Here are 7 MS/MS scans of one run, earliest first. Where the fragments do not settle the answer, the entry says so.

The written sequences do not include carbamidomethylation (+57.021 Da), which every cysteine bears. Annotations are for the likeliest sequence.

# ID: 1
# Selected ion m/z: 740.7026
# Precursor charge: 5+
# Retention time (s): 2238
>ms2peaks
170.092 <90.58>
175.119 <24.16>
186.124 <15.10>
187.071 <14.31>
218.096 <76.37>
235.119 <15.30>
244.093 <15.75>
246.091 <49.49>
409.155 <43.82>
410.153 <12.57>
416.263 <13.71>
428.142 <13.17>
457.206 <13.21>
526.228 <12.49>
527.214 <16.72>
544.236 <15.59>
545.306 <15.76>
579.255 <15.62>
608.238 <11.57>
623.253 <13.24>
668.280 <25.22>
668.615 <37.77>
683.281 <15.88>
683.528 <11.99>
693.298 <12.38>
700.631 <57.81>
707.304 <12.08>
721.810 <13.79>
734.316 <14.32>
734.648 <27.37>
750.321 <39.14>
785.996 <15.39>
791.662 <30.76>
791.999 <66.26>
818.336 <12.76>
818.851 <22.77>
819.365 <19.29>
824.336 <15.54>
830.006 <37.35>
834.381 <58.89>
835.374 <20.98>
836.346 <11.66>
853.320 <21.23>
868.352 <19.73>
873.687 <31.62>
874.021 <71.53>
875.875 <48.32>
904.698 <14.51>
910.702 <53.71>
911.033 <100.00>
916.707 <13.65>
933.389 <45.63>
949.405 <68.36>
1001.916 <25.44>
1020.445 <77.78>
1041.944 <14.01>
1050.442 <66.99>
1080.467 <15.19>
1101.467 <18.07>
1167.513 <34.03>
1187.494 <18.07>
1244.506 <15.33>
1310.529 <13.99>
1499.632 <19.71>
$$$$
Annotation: y(1) at 175.119, y(3) at 416.263, y(4) at 545.306, y(6) at 834.381, y(7) at 949.405, y(8) at 1020.445, y(9) 2+ at 579.255, y(13) 2+ at 693.298, y(14) 2+ at 721.810, y(15) at 1499.632, y(15) 2+ at 750.321, y(16) 2+ at 818.851, y(18) 2+ at 875.875, y(19) 2+ at 933.389, y(20) 2+ at 1001.916, y(20) 3+ at 668.280, y(21) 2+ at 1050.442, y(21) 3+ at 700.631, y(22) 3+ at 734.316, y(24) 3+ at 791.662, y(25) 2+ at 1244.506, y(25) 3+ at 830.006, y(26) 3+ at 873.687, b(2) at 246.091, b(3) at 409.155, b(8) at 853.320, a(2) at 218.096, internal GE at 187.071, internal PH at 235.119, internal EN at 244.093, y(20) 3+ isotope at 668.615, y(22) 3+ isotope at 734.648, y(24) 3+ isotope at 791.999, y(26) 3+ isotope at 874.021
Peptide candidates:
#1 NMYSGGENVQMN[Deamidated]GDTPHDGGHGGGGGGHADCEELQR as its M+1 isotope (90%)
Bonds covered: 22 of 35
Taxon: Zalophus californianus
Measured neutral mass: 3698.477 Da (M+1 peak)

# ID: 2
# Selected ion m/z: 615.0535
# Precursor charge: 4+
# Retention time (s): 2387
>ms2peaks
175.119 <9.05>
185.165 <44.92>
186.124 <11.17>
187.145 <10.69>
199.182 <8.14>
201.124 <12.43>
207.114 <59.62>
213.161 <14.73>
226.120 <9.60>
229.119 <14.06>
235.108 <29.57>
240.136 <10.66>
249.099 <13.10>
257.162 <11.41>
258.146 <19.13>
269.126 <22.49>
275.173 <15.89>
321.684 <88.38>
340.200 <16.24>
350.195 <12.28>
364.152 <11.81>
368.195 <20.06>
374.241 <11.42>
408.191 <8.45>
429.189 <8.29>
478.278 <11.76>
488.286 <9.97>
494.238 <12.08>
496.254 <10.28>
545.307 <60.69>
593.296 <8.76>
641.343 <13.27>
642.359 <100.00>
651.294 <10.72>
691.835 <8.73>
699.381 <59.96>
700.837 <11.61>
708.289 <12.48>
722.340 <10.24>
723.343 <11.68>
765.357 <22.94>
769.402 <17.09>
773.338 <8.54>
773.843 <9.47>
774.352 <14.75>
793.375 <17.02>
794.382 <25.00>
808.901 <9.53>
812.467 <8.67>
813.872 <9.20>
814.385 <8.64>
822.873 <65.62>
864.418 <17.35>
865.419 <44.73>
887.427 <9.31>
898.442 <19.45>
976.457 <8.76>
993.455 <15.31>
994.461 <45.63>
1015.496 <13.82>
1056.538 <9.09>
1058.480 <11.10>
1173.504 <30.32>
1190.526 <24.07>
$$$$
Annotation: y(2) at 275.173, y(3) at 374.241, y(4) at 488.286, y(5) at 545.307, y(6) at 642.359, y(6) 2+ at 321.684, y(7) at 699.381, y(7) 2+ at 350.195, y(8) at 812.467, y(10) at 1056.538, b(2) at 213.161, b(4) at 478.278, b(5) at 641.343, b(6) at 769.402, b(7) at 898.442, b(8) at 1058.480, b(9) at 1173.504, b(11) 2+ at 700.837, b(12) 2+ at 765.357, b(13) 2+ at 822.873, y(2)-H2O at 257.162, y(2)-NH3 at 258.146, b(11)-H2O 2+ at 691.835, b(13)-H2O 2+ at 813.872, b(17)-NH3 2+ at 976.457, a(2) at 185.165, internal VE-CO at 201.124, internal VE at 229.119, internal PGN at 269.126, internal PGNV at 368.195, internal QHY at 429.189, internal PGNVQ at 496.254
Peptide candidates:
#1 VLQHYQECDKVEDLGPGNVQK as its M+1 isotope (99%)
Bonds covered: 16 of 20
Measured neutral mass: 2456.185 Da (M+1 peak)

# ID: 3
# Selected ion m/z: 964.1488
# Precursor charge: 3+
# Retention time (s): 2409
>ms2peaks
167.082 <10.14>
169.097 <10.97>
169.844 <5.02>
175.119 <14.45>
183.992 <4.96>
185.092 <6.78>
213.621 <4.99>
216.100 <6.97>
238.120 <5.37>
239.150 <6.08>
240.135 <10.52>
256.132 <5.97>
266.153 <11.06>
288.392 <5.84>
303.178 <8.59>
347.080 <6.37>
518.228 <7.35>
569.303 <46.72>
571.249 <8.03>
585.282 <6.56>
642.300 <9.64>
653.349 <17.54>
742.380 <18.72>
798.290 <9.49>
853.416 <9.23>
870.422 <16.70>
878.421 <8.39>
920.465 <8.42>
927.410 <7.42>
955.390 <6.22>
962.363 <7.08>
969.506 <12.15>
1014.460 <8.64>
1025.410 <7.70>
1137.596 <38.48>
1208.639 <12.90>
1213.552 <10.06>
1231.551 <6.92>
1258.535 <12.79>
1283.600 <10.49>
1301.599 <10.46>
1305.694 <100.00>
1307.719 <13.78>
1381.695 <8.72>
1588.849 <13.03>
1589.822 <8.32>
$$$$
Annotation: y(6) at 742.380, y(8) at 969.506, y(10) at 1137.596, y(10) 2+ at 569.303, y(11) at 1208.639, y(12) at 1305.694, y(12) 2+ at 653.349, y(15) at 1588.849, b(14) at 1301.599, y(7)-NH3 at 853.416, b(2)-H2O at 239.150, b(2)-NH3 at 240.135, b(13)-NH3 at 1213.552, b(14)-H2O at 1283.600, b(14)-H2O 2+ at 642.300, internal PS-H2O at 167.082, internal PA at 169.097, internal PS at 185.092, internal PAS-H2O at 238.120, internal PAS at 256.132, internal PAP at 266.153
Peptide candidates:
#1 QKGDTPASTTAGDAPSVPAPAVQHEESIK as its M+1 isotope (90%)
Bonds covered: 6 of 28
Taxon: Zalophus californianus
Measured neutral mass: 2889.425 Da (M+1 peak)

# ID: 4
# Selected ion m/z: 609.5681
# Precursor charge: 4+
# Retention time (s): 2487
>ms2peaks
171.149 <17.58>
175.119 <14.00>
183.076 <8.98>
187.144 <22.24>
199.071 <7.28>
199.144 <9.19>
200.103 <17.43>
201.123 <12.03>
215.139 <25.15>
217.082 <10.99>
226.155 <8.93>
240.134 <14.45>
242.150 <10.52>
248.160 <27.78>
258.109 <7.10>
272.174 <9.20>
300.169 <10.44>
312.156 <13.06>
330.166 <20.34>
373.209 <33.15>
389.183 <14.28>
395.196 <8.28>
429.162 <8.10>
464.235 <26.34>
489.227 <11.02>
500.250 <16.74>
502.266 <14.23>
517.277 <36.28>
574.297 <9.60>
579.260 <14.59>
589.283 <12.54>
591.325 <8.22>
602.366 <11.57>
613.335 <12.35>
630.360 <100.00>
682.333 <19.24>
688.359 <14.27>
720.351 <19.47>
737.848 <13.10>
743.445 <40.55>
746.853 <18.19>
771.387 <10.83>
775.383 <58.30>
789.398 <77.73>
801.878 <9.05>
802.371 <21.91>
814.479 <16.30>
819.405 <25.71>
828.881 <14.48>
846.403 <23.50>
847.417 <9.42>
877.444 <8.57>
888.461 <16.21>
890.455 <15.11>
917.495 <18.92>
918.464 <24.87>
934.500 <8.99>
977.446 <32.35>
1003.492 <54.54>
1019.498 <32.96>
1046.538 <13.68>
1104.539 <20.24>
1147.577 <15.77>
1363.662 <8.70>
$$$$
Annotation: y(2) at 248.160, y(4) at 464.235, y(5) at 579.260, y(7) at 789.398, y(8) at 917.495, y(9) at 1046.538, y(10) at 1147.577, y(10) 2+ at 574.297, y(12) at 1363.662, y(12) 2+ at 682.333, y(13) 2+ at 746.853, y(15) 2+ at 846.403, b(2) at 226.155, b(4) at 517.277, b(5) at 630.360, b(6) at 743.445, b(7) at 814.479, y(7)-H2O at 771.387, y(13)-H2O 2+ at 737.848, y(14)-H2O 2+ at 801.878, y(14)-NH3 2+ at 802.371, b(4)-NH3 at 500.250, b(5)-NH3 at 613.335, a(5) at 602.366, internal ES-H2O at 199.071, internal AQ at 200.103, internal ES at 217.082, internal QL at 242.150, internal QE at 258.109, internal PYQ at 389.183, internal PYQL at 502.266
Peptide candidates:
#1 KPYQLIAQESETEKPIDSETK as its M+1 isotope (99%)
Bonds covered: 14 of 20
Taxon: Zalophus californianus
Measured neutral mass: 2434.243 Da (M+1 peak)

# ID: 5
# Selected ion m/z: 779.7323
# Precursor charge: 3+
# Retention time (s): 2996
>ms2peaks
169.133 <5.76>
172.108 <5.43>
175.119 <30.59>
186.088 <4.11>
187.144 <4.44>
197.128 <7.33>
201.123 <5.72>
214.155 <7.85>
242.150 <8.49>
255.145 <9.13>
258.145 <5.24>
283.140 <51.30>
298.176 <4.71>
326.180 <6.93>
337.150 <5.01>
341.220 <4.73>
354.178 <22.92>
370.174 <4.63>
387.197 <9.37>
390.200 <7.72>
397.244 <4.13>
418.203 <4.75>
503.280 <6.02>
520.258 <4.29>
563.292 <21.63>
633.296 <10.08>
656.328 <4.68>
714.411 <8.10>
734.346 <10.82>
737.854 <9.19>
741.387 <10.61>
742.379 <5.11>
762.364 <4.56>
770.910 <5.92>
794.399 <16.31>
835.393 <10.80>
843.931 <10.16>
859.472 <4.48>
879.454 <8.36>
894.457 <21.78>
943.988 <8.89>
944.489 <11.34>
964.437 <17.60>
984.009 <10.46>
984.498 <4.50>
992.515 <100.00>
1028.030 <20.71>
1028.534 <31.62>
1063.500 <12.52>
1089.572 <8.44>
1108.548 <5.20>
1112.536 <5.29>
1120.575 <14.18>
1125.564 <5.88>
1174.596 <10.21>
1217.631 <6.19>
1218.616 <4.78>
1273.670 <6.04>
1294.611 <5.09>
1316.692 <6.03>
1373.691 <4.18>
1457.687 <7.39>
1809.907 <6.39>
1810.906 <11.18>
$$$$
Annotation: y(1) at 175.119, y(4) at 418.203, y(6) at 633.296, y(7) at 734.346, y(8) at 835.393, y(9) at 964.437, y(10) at 1063.500, b(5) 2+ at 258.145, b(12) at 1174.596, b(13) at 1273.670, b(15)-H2O 2+ at 742.379, b(17)-NH3 2+ at 843.931
Peptide candidates:
#1 KTEGVTLTN[Deamidated]ATGVVETTSQAGDR as its M+1 isotope (60%)
#2 KTEGVTLTNATGVVETTSQAGDR as its M+2 isotope (30%)
Deamidation and a 13C precursor both add about 1 Da.
Taxon: Zalophus californianus
Measured neutral mass: 2336.175 Da (M+1 peak)

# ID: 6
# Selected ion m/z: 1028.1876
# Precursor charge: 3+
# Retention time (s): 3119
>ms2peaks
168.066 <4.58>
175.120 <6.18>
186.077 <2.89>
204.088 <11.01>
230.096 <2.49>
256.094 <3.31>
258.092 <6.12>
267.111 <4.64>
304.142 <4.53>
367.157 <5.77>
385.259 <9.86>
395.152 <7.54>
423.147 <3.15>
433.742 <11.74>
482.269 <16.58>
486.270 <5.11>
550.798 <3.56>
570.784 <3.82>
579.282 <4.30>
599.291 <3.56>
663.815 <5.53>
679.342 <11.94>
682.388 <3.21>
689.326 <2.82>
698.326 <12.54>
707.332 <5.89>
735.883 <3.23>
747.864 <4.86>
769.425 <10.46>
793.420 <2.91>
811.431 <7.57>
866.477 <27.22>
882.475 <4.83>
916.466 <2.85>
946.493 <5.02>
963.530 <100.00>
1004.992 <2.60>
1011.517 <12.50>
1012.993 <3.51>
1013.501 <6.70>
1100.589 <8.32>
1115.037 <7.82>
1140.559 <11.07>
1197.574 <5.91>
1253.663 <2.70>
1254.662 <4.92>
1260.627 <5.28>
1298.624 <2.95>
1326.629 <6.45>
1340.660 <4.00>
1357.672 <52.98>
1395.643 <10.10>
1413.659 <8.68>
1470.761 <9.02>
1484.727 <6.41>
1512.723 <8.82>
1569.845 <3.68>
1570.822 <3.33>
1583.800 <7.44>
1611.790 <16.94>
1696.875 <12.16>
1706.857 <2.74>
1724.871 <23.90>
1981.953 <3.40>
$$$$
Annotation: y(1) at 175.120, y(3) at 385.259, y(7) at 769.425, y(8) at 866.477, y(8) 2+ at 433.742, y(9) at 963.530, y(9) 2+ at 482.269, y(10) at 1100.589, y(10) 2+ at 550.798, y(11) at 1260.627, y(12) at 1357.672, y(12) 2+ at 679.342, y(13) at 1470.761, y(13) 2+ at 735.883, y(14) at 1569.845, b(4) at 486.270, b(6) at 682.388, b(7) at 811.431, b(8) at 882.475, b(9) at 1011.517, b(10) at 1140.559, b(10) 2+ at 570.784, b(11) at 1197.574, b(11) 2+ at 599.291, b(12) at 1326.629, b(12) 2+ at 663.815, b(13) at 1413.659, b(13) 2+ at 707.332, b(14) at 1512.723, b(15) at 1611.790, b(16) at 1724.871, b(18) at 1981.953, y(9)-NH3 at 946.493, y(12)-NH3 at 1340.660, b(7)-H2O at 793.420, b(13)-H2O at 1395.643, b(13)-H2O 2+ at 698.326, b(14)-H2O 2+ at 747.864, b(16)-H2O at 1706.857, a(12) at 1298.624, a(14) at 1484.727, a(15) at 1583.800, a(16) at 1696.875, internal PC-CO at 230.096, internal PC at 258.092, internal PCH at 395.152, internal PPPSAE at 579.282
Peptide candidates:
#1 ETVRPVEAEEGESVVLPCHPPPSAEPLR as its M+1 isotope (99%)
Bonds covered: 19 of 27
Taxon: Zalophus californianus
Measured neutral mass: 3081.541 Da (M+1 peak)

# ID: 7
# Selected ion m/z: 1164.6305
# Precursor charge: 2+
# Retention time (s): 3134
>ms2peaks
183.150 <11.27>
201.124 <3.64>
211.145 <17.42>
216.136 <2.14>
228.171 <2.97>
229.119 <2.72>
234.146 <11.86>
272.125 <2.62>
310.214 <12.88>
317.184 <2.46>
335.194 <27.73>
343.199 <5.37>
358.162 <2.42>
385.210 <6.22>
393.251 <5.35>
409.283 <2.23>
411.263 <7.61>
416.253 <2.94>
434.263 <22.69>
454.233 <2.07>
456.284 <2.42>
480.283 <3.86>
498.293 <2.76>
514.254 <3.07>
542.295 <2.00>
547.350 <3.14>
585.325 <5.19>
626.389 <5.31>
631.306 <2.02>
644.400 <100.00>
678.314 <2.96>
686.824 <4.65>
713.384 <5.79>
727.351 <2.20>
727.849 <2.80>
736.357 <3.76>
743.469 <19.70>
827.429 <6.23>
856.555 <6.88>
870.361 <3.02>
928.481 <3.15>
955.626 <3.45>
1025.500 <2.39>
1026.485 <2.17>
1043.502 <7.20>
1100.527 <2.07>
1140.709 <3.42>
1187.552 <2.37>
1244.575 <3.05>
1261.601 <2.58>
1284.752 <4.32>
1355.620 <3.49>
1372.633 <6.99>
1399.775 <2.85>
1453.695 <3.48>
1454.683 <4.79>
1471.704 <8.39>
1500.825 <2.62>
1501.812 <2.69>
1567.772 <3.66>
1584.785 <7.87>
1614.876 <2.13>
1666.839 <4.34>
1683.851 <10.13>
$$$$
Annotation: y(2) at 234.146, y(3) at 335.194, y(4) at 434.263, y(5) at 547.350, y(6) at 644.400, y(7) at 743.469, y(8) at 856.555, y(9) at 955.626, y(11) at 1140.709, y(13) at 1284.752, y(14) at 1399.775, y(15) at 1500.825, y(16) at 1614.876, b(2) at 228.171, b(3) at 343.199, b(4) at 456.284, b(5) at 585.325, b(6) at 713.384, b(7) at 827.429, b(8) at 928.481, b(9) at 1043.502, b(10) at 1100.527, b(11) at 1187.552, b(12) at 1244.575, b(13) at 1372.633, b(13) 2+ at 686.824, b(14) at 1471.704, b(14) 2+ at 736.357, b(15) at 1584.785, b(16) at 1683.851, y(2)-H2O at 216.136, y(3)-H2O at 317.184, y(4)-H2O at 416.253, y(6)-H2O at 626.389, b(2)-NH3 at 211.145, b(9)-H2O at 1025.500, b(9)-NH3 at 1026.485, b(13)-NH3 at 1355.620, b(13)-NH3 2+ at 678.314, b(14)-H2O at 1453.695, b(14)-NH3 at 1454.683, b(14)-H2O 2+ at 727.351, b(14)-NH3 2+ at 727.849, b(15)-NH3 at 1567.772, b(16)-NH3 at 1666.839, internal VT at 201.124, internal DL at 229.119, internal IVP at 310.214, internal DLE at 358.162, internal VIVP at 409.283, internal PIVT at 411.263, internal PIVTS at 498.293
Peptide candidates:
#1 VKDLEQNTDGSGQVIVPIVTSK as its M+1 isotope (99%)
Bonds covered: 19 of 21
Taxon: Zalophus californianus
Measured neutral mass: 2327.246 Da (M+1 peak)

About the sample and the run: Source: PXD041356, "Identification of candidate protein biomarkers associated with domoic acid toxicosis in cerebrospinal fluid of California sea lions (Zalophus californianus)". The analysed material came from Zalophus californianus. Proteomics of cerebrospinal fluid from stranded California sea lions to find candidate biomarkers of domoic acid toxicosis. Animals were grouped as acute toxicosis (n=8), chronic toxicosis (n=19) or no toxicosis (n=13), with 40 post-mortem CSF samples analysed label-free. Sample conditions: material: cerebrospinal fluid; setting: stranded animals in rehabilitation, collected post-mortem. The peptides result from digestion with trypsin. Note that the instrument was Orbitrap Fusion Lumos.